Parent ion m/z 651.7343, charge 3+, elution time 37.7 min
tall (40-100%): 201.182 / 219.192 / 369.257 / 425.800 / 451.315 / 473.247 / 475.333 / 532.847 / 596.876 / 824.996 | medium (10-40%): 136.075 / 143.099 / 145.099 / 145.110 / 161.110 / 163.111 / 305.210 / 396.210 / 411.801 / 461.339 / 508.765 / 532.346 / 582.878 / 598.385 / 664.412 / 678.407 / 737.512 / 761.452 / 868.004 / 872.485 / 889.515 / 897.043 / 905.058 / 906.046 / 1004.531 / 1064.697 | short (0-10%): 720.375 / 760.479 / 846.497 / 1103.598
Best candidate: [iTRAQ8plex]-K[iTRAQ8plex]LVDQYFK[iTRAQ8plex], probability 99%
PTMs: an iTRAQ 8-plex tag on the N-terminus, an iTRAQ 8-plex tag on K1 and an iTRAQ 8-plex tag on K8
Molecular formula: C71[13C]21H149N20[15N]3O22
Explained intensity: 49%
Bonds covered: 7 of 7
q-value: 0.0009
Organism: Penaeus vannamei
Observed mass: 1952.181 Da
Order taken from the database: none
Fragment ions:
451.315 → y1
598.385 → y2
761.452 → y3
889.515 → y4
1004.531 → y5
1103.598 → y6
737.512 → b1
369.257 → b1 2+
425.800 → b2 2+
475.333 → b3 2+
1064.697 → b4
532.847 → b4 2+
596.876 → b5 2+
678.407 → b6 2+
872.485 → y4-NH3
136.075 → Y immonium
305.210 → cleaved tag

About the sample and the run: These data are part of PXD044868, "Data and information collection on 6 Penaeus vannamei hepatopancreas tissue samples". Biological source: Penaeus vannamei. Experimental condition: material: hepatopancreas; treatment: white spot syndrome virus infection; time: 12 h post infection. Cleaved with trypsin. For these measurements the instrument was Q Exactive HF.